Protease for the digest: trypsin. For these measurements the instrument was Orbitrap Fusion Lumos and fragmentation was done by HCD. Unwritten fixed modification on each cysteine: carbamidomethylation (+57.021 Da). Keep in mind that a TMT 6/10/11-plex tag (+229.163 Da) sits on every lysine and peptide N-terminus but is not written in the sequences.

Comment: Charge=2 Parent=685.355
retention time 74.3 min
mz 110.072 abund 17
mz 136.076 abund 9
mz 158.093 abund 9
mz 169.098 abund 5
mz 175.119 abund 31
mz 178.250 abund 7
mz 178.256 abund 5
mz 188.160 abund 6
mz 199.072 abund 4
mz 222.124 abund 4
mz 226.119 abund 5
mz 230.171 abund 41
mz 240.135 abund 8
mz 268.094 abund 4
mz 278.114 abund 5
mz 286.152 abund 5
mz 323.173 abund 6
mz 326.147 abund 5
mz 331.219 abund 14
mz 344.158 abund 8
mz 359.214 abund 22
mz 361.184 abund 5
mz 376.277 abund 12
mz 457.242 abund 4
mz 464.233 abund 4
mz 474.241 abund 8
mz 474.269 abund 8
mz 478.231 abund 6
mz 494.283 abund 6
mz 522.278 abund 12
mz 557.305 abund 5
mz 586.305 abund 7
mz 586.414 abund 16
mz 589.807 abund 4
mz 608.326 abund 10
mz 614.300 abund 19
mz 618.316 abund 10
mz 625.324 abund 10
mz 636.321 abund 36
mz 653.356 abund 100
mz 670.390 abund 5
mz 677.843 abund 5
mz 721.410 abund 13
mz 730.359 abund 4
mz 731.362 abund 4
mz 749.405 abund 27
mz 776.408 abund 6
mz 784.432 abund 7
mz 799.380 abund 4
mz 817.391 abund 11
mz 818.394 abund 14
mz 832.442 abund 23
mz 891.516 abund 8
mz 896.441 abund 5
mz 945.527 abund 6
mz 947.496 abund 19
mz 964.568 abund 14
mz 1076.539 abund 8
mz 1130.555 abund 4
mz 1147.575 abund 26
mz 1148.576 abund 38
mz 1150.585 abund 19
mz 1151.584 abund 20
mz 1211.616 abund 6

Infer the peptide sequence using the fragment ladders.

At charge 2+, a precursor m/z of 685.355 gives a neutral mass of 1368.695 Da.

y ions in order from the C-terminus, measured from water plus a proton (19.018):
y1 175.119: +156.101 = R
y 361.184: +186.065 = a mass that would fit W, or A + D, or E + G
y 474.269: +113.085 = L/I
MH+ - last y ion: 895.43 = an unresolved gap

b series, N-terminal residue first, counted from a proton (1.007):
b1 359.214: +358.207 = E with the terminal +229.16
b2 522.278: +163.064 = Y
b3 636.321: +114.043 = N
b4 749.405: +113.084 = L/I
b5 896.441: +147.036 = M(+15.99)

Putting the steps together: EYNLM[Oxidation]L[186.065]R. This is not a full sequence. Mass does not tell L from I, so L stands for either.

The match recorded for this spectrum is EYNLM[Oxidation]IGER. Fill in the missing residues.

Gap 186.065 -> GE (186.064)
Its calculated mass is 1368.691 Da, and the precursor gives 1368.695.

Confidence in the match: very strong, 99%
Ion assignments:
| m/z | ion |
|---|---|
| 136.076 | imm(Y) |
| 158.093 | y1-NH3 |
| 175.119 | y1 |
| 230.171 | whole tag |
| 286.152 | y2-H2O |
| 331.219 | a1 |
| 344.158 | y3-NH3 |
| 359.214 | b1 |
| 361.184 | y3 |
| 457.242 | y4-NH3 |
| 474.269 | y4 |
| 494.283 | a2 |
| 522.278 | b2 |
| 557.305 | y5-CH4SO |
| 608.326 | a3 |
| 618.316 | b3-H2O |
| 636.321 | b3 |
| 653.356 | prec-CH4SO(2+) |
| 670.390 | y6-CH4SO |
| 721.410 | a4 |
| 749.405 | b4 |
| 784.432 | y7-CH4SO |
| 832.442 | b5-CH4SO |
| 896.441 | b5 |
| 945.527 | b6-CH4SO |
| 947.496 | y8-CH4SO |